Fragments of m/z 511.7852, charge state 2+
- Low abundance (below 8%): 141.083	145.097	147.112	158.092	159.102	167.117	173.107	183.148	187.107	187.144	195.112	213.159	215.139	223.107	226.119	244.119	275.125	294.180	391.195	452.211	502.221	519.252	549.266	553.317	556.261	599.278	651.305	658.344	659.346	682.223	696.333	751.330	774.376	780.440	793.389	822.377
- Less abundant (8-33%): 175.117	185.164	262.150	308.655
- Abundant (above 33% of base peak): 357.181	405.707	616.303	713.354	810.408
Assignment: VLPPPQESR
Chance of being right: 99%
Modifications: none
Chemical formula: C45H75N13O14
Calculated monoisotopic mass: 1021.5556 Da
Matched intensity: 89%
Backbone bonds with an ion: 7 of 8
Observed mass: 1021.556 Da
Ion assignments:
mz,ion
405.707,y7^2
357.181,y6^2
810.408,y7
616.303,y5
713.354,y6
308.655,y5^2
185.164,a2
262.150,y2
175.117,y1
213.159,b2
519.252,y4
195.112,PP internal
696.333,y6-NH3
226.119,PQ internal
391.195,y3
549.266,PPPQE internal
167.117,PP-CO internal
599.278,y5-NH3
452.211,PPQE internal
502.221,y4-NH3
158.092,y1-NH3

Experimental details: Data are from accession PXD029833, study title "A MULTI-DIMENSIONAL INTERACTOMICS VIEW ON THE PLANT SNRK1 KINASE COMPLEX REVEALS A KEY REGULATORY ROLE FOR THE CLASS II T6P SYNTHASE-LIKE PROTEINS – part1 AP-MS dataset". The sample derives from Arabidopsis thaliana. The digestion used trypsin.